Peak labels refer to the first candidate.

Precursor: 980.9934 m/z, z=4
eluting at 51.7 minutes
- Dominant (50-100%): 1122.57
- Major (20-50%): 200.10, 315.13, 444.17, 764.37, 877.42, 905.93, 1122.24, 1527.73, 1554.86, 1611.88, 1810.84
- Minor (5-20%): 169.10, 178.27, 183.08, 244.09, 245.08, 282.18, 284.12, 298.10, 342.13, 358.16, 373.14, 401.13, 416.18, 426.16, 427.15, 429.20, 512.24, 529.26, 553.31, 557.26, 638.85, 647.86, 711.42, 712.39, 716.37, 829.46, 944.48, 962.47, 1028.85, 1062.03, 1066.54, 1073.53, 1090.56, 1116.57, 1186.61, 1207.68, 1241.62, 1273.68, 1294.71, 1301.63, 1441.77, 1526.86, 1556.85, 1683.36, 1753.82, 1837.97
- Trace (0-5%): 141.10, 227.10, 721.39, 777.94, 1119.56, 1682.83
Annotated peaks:
y4	553.31
y5	716.37
y6	829.46
y7	944.48
y8	1073.53
y9	1186.61
y10	1301.63
y12	1527.73
y12^2	764.37
y14	1753.82
y14^2	877.42
y15	1810.84
y15^2	905.93
y16^2	962.47
y30^3	1122.24
b2	200.10
b3	315.13
b4	444.17
b5	557.26
b2-17	183.08
b3-17	298.10
b4-18	426.16
b4-17	427.15
a4	416.18
a5	529.26
PA-28 internal	141.10
PA internal	169.10
PE internal	227.10
QD internal	244.09
DE internal	245.08
IPA internal	282.18
GPE internal	284.12
PED internal	342.13
DEI internal	358.16
QDE internal	373.14
y30^3+i	1122.57
Proposed peptides:
- AQDEIPALSVSRPQTGLSFLGPEPEDLEDLYSRYK [90%]
Calculated mass: 3919.9480 Da
Mass error: -0.9 ppm
Matched intensity: 73%
Cleavages seen: 15 of 34
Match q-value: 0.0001
Source protein: 26S proteasome regulatory subunit 6B (PSMC4, P43686)
Neutral mass: 3919.944 Da

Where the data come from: The study's record names Homo sapiens and Mus musculus. Recorded for this sample: genotype: JMJD5 wild type. Digestion of the proteins employed trypsin. Fragmentation was carried out by HCD, with Orbitrap Fusion Lumos as the instrument.